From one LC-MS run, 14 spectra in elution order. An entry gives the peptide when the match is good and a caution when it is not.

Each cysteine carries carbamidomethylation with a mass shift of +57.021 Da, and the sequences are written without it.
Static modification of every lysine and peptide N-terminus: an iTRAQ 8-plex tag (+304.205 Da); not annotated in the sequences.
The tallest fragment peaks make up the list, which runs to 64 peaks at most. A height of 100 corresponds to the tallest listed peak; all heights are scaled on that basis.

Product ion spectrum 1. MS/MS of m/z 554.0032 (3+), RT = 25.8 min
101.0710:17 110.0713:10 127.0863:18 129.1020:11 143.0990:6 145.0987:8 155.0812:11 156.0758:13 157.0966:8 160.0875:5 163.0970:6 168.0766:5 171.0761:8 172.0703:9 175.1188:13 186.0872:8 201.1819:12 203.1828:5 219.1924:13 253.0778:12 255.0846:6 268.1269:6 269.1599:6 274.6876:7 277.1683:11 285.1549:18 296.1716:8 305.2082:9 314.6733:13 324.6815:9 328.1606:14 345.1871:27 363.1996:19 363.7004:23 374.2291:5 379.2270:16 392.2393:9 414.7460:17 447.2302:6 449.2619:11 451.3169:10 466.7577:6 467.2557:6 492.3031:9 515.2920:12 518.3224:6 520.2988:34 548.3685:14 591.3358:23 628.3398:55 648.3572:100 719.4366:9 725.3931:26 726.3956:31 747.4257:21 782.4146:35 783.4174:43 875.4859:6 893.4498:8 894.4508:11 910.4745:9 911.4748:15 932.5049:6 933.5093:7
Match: unknown
Precursor neutral mass: 1658.988 Da

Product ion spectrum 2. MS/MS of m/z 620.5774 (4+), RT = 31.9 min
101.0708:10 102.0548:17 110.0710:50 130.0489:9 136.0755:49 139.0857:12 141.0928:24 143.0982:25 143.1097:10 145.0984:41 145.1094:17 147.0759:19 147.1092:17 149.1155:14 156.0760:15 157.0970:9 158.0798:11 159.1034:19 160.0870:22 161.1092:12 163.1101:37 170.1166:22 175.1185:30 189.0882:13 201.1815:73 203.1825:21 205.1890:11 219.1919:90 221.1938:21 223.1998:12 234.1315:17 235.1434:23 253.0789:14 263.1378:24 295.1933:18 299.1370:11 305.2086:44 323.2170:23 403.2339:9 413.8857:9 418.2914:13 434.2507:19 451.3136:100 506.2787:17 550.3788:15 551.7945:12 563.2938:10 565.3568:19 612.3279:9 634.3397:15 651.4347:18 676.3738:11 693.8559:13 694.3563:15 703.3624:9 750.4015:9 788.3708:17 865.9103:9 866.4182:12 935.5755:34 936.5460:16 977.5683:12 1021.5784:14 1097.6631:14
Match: SGGQSEEEASVHLDAINK
ID confidence: 75%
Precursor neutral mass: 2478.280 Da
Fragment ions: {"451.3136": "y(1)", "565.3568": "y(2)", "434.2507": "y(9)+++", "506.2787": "b(3)", "634.3397": "b(4)", "865.9103": "b(14)++", "703.3624": "b(5)-H2O", "101.0708": "imm(Q)", "102.0548": "imm(E)", "110.0710": "imm(H)", "305.2086": "tag ion", "866.4182": "b(14)++ 13C"}

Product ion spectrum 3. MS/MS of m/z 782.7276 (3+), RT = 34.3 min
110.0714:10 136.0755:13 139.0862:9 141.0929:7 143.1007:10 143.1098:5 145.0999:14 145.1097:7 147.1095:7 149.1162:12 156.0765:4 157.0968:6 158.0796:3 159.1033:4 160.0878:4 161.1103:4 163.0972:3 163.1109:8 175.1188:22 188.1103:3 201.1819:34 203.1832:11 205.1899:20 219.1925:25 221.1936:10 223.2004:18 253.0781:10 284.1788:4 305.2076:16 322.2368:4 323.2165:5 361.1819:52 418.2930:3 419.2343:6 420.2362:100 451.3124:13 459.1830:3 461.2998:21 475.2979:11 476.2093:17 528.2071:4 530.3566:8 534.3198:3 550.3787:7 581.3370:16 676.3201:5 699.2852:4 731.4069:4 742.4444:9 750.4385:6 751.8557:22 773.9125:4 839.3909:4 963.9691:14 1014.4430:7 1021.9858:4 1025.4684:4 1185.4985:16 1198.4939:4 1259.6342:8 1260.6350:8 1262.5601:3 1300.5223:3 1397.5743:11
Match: DPKPN[Deamidated]CWYSIN[Deamidated]GER
ID confidence: 99%
Mass error: +1.6 ppm; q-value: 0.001; Precursor neutral mass: 2345.161 Da; Order not shown by the fragments: P2-K3, S9-I10, G12-E13
Fragment ions: {"175.1188": "y(1)", "361.1819": "y(3)", "476.2093": "y(4)", "676.3201": "y(6)", "839.3909": "y(7)", "1025.4684": "y(8)", "1185.4985": "y(9)", "1300.5223": "y(10)", "1397.5743": "y(11)", "699.2852": "y(11)++", "963.9691": "y(13)++", "420.2362": "b(1)", "475.2979": "b(3)++", "581.3370": "b(5)++", "459.1830": "y(4)-NH3", "530.3566": "PK internal", "136.0755": "imm(Y)"}

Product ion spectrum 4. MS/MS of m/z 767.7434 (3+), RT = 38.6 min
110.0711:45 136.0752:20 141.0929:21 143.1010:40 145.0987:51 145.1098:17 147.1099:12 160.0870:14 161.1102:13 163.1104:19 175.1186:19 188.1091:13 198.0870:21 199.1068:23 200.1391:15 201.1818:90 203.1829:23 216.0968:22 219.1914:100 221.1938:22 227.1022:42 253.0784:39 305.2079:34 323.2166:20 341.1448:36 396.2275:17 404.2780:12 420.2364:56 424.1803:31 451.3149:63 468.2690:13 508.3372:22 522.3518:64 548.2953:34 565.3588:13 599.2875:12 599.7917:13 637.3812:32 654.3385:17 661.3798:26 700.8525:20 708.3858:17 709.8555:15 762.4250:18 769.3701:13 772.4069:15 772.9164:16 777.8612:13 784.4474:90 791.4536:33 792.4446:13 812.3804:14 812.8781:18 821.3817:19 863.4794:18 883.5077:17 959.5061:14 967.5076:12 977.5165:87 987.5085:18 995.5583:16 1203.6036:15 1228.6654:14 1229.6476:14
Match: N[Deamidated]QLTTNPENTVFDAK
ID confidence: 99%
Mass error: -1.1 ppm; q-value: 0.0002; Precursor neutral mass: 2300.208 Da; Order not shown by the fragments: P7-E8, N9-T10
Fragment ions: {"451.3149": "y(1)", "522.3518": "y(2)", "637.3812": "y(3)", "784.4474": "y(4)", "883.5077": "y(5)", "420.2364": "b(1)", "548.2953": "b(2)", "661.3798": "b(3)", "762.4250": "b(4)", "863.4794": "b(5)", "977.5165": "b(6)", "1203.6036": "b(8)", "654.3385": "y(9)-NH3++", "959.5061": "b(6)-H2O", "341.1448": "NPE internal"}

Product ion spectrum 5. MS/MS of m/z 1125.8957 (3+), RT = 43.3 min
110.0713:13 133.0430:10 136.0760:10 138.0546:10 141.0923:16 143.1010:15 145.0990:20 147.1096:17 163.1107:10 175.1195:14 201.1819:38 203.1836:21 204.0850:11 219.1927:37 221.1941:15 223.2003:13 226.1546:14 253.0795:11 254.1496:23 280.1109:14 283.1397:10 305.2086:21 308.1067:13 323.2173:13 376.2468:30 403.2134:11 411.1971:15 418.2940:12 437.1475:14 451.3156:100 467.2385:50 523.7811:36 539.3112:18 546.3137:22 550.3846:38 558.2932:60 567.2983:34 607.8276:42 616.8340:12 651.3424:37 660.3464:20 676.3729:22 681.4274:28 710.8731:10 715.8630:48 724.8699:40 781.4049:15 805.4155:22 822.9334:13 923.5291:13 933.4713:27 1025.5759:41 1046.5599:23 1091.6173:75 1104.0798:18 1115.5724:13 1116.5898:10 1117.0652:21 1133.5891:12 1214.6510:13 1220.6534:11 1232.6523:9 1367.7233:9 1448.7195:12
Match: AYHEQLSVSEITN[Deamidated]ACFEPANQMVK
ID confidence: 65%
Also possible: AYHEQLSVSEITNACFEPANQMVK via the M+1 peak 25%
The 1 Da shift has two readings: isotope or deamidation.
Precursor neutral mass: 3374.665 Da
Fragment ions for the first candidate: {"451.3156": "y(1)", "550.3846": "y(2)", "681.4274": "y(3)", "923.5291": "y(5)", "1091.6173": "y(7)", "546.3137": "y(7)++", "1220.6534": "y(8)", "1367.7233": "y(9)", "376.2468": "b(1)", "539.3112": "b(2)", "676.3729": "b(3)", "805.4155": "b(4)", "403.2134": "b(4)++", "933.4713": "b(5)", "467.2385": "b(5)++", "1046.5599": "b(6)", "523.7811": "b(6)++", "1133.5891": "b(7)", "567.2983": "b(7)++", "1232.6523": "b(8)", "616.8340": "b(8)++", "660.3464": "b(9)++", "1448.7195": "b(10)", "724.8699": "b(10)++", "781.4049": "b(11)++", "1115.5724": "b(7)-H2O", "558.2932": "b(7)-H2O++", "1214.6510": "b(8)-H2O", "607.8276": "b(8)-H2O++", "651.3424": "b(9)-H2O++", "715.8630": "b(10)-H2O++", "822.9334": "b(12)-H2O++", "280.1109": "CF-CO internal", "283.1397": "PAN internal", "308.1067": "CF internal", "411.1971": "PANQ internal", "437.1475": "CFE internal", "110.0713": "imm(H)", "133.0430": "imm(C(cam))", "136.0760": "imm(Y)"}

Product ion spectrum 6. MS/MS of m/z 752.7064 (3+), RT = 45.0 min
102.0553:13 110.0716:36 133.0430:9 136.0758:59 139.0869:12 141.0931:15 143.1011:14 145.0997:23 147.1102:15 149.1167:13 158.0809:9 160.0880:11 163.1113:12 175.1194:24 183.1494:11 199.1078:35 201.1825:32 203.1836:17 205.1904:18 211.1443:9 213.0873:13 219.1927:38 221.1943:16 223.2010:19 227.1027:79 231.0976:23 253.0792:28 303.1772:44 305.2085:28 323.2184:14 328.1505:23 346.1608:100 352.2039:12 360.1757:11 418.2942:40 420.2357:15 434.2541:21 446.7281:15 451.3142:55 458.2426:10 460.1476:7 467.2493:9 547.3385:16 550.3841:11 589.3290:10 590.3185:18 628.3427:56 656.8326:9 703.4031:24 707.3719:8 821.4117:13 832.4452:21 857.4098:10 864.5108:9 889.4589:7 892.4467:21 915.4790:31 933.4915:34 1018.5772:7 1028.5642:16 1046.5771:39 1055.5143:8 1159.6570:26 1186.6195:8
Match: EICNAYTELNDPLDQR via the M+1 peak
ID confidence: 99%
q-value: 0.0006; Precursor neutral mass: 2255.097 Da (M+1 peak); Order not shown by the fragments: T7-L9, N10-D11, P12-D14
Fragment ions: {"175.1194": "y(1)", "303.1772": "y(2)", "628.3427": "y(5)", "857.4098": "y(7)", "434.2541": "b(1)", "547.3385": "b(2)", "707.3719": "b(3)", "821.4117": "b(4)", "892.4467": "b(5)", "1055.5143": "b(6)", "102.0553": "imm(E)", "133.0430": "imm(C(cam))", "136.0758": "imm(Y)"}

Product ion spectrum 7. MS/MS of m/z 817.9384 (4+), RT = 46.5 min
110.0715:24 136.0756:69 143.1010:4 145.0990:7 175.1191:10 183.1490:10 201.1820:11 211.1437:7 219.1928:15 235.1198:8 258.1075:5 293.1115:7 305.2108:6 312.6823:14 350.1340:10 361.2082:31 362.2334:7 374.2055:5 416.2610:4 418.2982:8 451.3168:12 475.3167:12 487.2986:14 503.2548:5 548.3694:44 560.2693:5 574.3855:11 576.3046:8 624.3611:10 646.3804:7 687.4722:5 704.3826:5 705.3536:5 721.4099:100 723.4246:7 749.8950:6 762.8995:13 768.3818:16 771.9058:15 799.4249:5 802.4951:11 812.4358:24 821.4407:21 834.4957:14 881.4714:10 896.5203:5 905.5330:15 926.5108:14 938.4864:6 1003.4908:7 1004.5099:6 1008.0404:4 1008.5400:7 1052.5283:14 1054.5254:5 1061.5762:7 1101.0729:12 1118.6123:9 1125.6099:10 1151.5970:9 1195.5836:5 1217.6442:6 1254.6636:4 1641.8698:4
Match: GIVLDSGDGVSHTVPIYEGYALPHAIQR
ID confidence: 99%
Mass error: +1.5 ppm; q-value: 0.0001; Precursor neutral mass: 3267.724 Da; Order not shown by the fragments: S6-D8, V10-T13, P15-I16, I26-Q27
Fragment ions: {"175.1191": "y(1)", "416.2610": "y(3)", "487.2986": "y(4)", "624.3611": "y(5)", "312.6823": "y(5)++", "721.4099": "y(6)", "361.2082": "y(6)++", "834.4957": "y(7)", "905.5330": "y(8)", "1125.6099": "y(10)", "1254.6636": "y(11)", "362.2334": "b(1)", "475.3167": "b(2)", "574.3855": "b(3)", "687.4722": "b(4)", "802.4951": "b(5)", "1061.5762": "b(8)", "1118.6123": "b(9)", "771.9058": "b(13)++", "1641.8698": "b(14)", "821.4407": "b(14)++", "926.5108": "b(16)++", "1008.0404": "b(17)++", "1101.0729": "b(19)++", "704.3826": "y(6)-NH3", "762.8995": "b(13)-H2O++", "812.4358": "b(14)-H2O++", "183.1490": "PI-CO internal", "211.1437": "PI internal", "235.1198": "PH internal", "293.1115": "YE internal", "350.1340": "YEG internal", "374.2055": "PIY internal", "560.2693": "PIYEG internal", "110.0715": "imm(H)", "136.0756": "imm(Y)", "305.2108": "tag ion", "1008.5400": "b(17)++ 13C"}

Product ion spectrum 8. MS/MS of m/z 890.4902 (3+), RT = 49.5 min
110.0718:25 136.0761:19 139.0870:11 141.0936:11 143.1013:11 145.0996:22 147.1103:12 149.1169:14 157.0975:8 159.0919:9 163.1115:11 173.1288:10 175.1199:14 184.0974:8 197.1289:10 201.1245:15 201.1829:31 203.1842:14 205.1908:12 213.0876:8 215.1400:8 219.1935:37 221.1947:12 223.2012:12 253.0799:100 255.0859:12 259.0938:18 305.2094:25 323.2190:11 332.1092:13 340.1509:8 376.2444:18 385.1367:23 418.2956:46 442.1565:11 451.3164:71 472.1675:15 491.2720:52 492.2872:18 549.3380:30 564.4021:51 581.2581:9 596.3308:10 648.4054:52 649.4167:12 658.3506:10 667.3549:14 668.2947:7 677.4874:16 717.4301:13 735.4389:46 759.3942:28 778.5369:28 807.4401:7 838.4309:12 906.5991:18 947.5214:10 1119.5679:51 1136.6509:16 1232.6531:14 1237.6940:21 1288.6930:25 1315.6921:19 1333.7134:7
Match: LMVSPDGDITVTN[Deamidated]DGATILK
ID confidence: 90%
Mass error: +1.2 ppm; Precursor neutral mass: 2668.449 Da; Order not shown by the fragments: P5-D6, G7-D8, N13-D14, G15-A16
Fragment ions: {"451.3164": "y(1)", "564.4021": "y(2)", "677.4874": "y(3)", "778.5369": "y(4)", "906.5991": "y(6)", "1136.6509": "y(8)", "1237.6940": "y(9)", "418.2956": "b(1)", "549.3380": "b(2)", "648.4054": "b(3)", "735.4389": "b(4)", "947.5214": "b(6)", "1119.5679": "b(8)", "1232.6531": "b(9)", "1333.7134": "b(10)", "717.4301": "b(4)-H2O", "1315.6921": "b(10)-H2O", "332.1092": "TN[Deamidated]D internal", "385.1367": "PDGD internal"}

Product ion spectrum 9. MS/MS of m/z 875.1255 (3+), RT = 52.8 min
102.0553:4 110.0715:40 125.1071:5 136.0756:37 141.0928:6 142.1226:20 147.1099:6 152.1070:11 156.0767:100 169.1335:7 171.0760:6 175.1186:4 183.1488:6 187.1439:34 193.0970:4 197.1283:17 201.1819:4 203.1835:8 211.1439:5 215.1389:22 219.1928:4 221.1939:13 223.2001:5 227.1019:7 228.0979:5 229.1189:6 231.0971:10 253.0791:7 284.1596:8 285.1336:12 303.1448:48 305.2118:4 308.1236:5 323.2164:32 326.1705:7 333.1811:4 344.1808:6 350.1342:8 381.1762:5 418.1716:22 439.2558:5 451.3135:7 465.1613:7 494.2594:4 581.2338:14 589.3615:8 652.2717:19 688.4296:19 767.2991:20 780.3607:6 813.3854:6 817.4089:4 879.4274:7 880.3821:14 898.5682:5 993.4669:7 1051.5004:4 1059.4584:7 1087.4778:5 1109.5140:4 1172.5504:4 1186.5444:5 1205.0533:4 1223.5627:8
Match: NGLVPIVEPEVLMDGSHDLER
ID confidence: 60%
Precursor neutral mass: 2622.355 Da
Fragment ions: {"175.1186": "y(1)", "813.3854": "y(7)", "1059.4584": "y(9)", "589.3615": "b(3)", "688.4296": "b(4)", "898.5682": "b(6)", "102.0553": "imm(E)", "110.0715": "imm(H)", "305.2118": "tag ion"}

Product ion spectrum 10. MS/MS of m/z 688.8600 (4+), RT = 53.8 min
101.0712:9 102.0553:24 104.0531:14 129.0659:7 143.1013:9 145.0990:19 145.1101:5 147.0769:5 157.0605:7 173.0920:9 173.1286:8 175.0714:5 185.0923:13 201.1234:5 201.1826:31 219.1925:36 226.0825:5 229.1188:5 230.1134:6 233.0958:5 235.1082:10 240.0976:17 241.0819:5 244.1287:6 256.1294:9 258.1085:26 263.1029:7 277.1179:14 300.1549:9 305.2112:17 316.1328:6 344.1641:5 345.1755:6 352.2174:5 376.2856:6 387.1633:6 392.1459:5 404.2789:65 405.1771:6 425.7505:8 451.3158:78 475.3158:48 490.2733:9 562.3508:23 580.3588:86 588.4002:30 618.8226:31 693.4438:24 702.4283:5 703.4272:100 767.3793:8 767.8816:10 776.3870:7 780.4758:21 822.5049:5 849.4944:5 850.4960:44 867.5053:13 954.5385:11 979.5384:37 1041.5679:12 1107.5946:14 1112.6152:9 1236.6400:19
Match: VALDFEQEMTTAASSSSLEK
ID confidence: 99%
Mass error: +0.4 ppm; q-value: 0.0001; Precursor neutral mass: 2751.411 Da; Order not shown by the fragments: M9-A12
Fragment ions: {"451.3158": "y(1)", "580.3588": "y(2)", "693.4438": "y(3)", "780.4758": "y(4)", "867.5053": "y(5)", "954.5385": "y(6)", "1041.5679": "y(7)", "1112.6152": "y(8)", "404.2789": "b(1)", "475.3158": "b(2)", "588.4002": "b(3)", "703.4272": "b(4)", "850.4960": "b(5)", "979.5384": "b(6)", "1107.5946": "b(7)", "1236.6400": "b(8)", "562.3508": "y(2)-H2O", "849.4944": "y(5)-H2O", "376.2856": "a(1)", "822.5049": "a(5)", "147.0769": "SS-CO internal", "157.0605": "SS-H2O internal", "173.0920": "TA internal", "173.1286": "SL-CO internal", "175.0714": "SS internal", "201.1234": "SL internal", "229.1188": "LD internal", "230.1134": "AAS internal", "233.0958": "MT internal", "235.1082": "DF-CO internal", "240.0976": "EQ-H2O internal", "244.1287": "TAA internal", "258.1085": "EQ internal", "263.1029": "DF internal", "277.1179": "FE internal", "300.1549": "ALD internal", "345.1755": "TTAA internal", "387.1633": "FEQ-H2O internal", "392.1459": "DFE internal", "405.1771": "FEQ internal", "101.0712": "imm(Q)", "102.0553": "imm(E)", "104.0531": "imm(M)", "305.2112": "tag ion"}

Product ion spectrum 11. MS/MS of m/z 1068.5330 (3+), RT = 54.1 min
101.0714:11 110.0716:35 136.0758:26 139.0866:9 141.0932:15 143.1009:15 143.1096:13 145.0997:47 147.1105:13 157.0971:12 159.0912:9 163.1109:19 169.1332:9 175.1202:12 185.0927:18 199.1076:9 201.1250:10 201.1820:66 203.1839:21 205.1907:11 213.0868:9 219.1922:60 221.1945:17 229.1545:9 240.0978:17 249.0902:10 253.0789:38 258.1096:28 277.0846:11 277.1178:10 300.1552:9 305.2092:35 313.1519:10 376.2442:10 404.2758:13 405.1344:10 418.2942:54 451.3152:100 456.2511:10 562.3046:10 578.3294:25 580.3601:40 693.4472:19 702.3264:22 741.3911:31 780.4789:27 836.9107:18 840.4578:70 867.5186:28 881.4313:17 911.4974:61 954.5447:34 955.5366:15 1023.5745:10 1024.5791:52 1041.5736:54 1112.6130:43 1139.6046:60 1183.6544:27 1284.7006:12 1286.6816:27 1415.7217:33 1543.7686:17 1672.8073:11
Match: LCYVALDFESEM[Oxidation]N[Deamidated]IAASSSTLEK
ID confidence: 75%
Also possible: LCYVALDFESEM[Oxidation]NIAASSSTLEK via the M+1 peak 15%
The 1 Da shift has two readings: isotope or deamidation.
Precursor neutral mass: 3202.577 Da
Fragment ions for the first candidate: {"451.3152": "y(1)", "580.3601": "y(2)", "693.4472": "y(3)", "418.2942": "b(1)", "578.3294": "b(2)", "741.3911": "b(3)", "840.4578": "b(4)", "911.4974": "b(5)", "1024.5791": "b(6)", "1139.6046": "b(7)", "1286.6816": "b(8)", "1415.7217": "b(9)", "300.1552": "ALD internal", "136.0758": "imm(Y)"}

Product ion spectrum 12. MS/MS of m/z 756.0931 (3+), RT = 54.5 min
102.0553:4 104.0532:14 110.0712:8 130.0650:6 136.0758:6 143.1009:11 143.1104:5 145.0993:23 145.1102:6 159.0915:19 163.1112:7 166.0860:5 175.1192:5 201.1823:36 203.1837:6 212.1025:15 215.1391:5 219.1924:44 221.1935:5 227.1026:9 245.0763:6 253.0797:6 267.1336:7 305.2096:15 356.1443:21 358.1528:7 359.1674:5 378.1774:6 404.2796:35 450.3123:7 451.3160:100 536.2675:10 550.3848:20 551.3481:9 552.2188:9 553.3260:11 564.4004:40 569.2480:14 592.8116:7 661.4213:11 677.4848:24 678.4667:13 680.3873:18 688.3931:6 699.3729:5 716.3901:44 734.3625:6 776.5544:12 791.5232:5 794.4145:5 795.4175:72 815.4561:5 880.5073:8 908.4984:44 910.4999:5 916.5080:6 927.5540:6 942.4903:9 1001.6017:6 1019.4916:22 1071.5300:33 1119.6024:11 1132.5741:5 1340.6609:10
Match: TFYPEEISSMVLIK via the M+1 peak
ID confidence: 99%
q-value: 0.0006; Precursor neutral mass: 2265.257 Da (M+1 peak); Order not shown by the fragments: T1-F2, P4-E5, I7-M10
Fragment ions: {"451.3160": "y(1)", "564.4004": "y(2)", "677.4848": "y(3)", "776.5544": "y(4)", "553.3260": "b(2)", "716.3901": "b(3)", "942.4903": "b(5)", "1071.5300": "b(6)", "1340.6609": "b(9)-H2O", "688.3931": "a(3)", "356.1443": "PEE internal", "102.0553": "imm(E)", "104.0532": "imm(M)", "136.0758": "imm(Y)", "305.2096": "tag ion"}

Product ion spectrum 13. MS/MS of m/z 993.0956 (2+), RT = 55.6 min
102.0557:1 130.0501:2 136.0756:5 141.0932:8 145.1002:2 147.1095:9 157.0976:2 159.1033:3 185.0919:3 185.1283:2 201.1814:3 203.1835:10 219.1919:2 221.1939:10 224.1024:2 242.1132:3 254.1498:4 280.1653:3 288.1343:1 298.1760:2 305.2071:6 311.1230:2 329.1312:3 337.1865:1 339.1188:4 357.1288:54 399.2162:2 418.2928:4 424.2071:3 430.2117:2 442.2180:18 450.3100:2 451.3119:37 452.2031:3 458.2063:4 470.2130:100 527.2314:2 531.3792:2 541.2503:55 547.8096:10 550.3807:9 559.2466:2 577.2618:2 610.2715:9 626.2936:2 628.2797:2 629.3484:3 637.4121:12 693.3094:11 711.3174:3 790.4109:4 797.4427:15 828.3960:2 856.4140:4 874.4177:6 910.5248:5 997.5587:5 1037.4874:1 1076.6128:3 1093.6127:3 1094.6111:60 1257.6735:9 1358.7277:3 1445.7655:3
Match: unidentified
Precursor neutral mass: 1984.177 Da

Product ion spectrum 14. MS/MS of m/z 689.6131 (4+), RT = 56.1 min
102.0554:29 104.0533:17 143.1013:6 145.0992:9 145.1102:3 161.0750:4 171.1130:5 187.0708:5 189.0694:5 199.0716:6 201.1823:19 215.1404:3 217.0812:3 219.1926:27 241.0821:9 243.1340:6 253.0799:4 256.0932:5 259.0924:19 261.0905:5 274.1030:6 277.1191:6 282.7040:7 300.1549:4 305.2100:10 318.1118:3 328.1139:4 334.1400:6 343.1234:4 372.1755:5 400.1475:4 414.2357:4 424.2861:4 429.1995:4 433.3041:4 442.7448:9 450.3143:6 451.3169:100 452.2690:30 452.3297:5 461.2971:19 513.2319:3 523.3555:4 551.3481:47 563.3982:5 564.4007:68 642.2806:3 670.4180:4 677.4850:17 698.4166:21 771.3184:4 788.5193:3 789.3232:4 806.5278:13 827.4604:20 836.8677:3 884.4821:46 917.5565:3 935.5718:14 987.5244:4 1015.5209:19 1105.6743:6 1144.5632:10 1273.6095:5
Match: FVFEGM[Oxidation]EESGSEGLEELLK via the M+1 peak
ID confidence: 90%
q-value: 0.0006; Precursor neutral mass: 2754.423 Da (M+1 peak); Order not shown by the fragments: F1-V2, M6-E12, G13-L14
Fragment ions: {"451.3169": "y(1)", "564.4007": "y(2)", "282.7040": "y(2)++", "677.4850": "y(3)", "806.5278": "y(4)", "935.5718": "y(5)", "1105.6743": "y(7)", "551.3481": "b(2)", "698.4166": "b(3)", "827.4604": "b(4)", "884.4821": "b(5)", "433.3041": "y(1)-H2O", "788.5193": "y(4)-H2O", "917.5565": "y(5)-H2O", "424.2861": "a(1)", "523.3555": "a(2)", "670.4180": "a(3)", "171.1130": "GL internal", "187.0708": "EG internal", "199.0716": "ES-H2O internal", "215.1404": "LE-CO internal", "217.0812": "ES internal", "241.0821": "EE-H2O internal", "243.1340": "LE internal", "256.0932": "ESG-H2O internal", "259.0924": "EE internal", "274.1030": "ESG internal", "277.1191": "FE internal", "300.1549": "EGL internal", "334.1400": "FEG internal", "372.1755": "LEE internal", "429.1995": "EGLE internal", "102.0554": "imm(E)", "104.0533": "imm(M)", "305.2100": "tag ion"}

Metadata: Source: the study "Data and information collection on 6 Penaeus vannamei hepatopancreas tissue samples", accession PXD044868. In terms of species, the sample is from Penaeus vannamei. The protease used was trypsin. Source instrument: Q Exactive HF.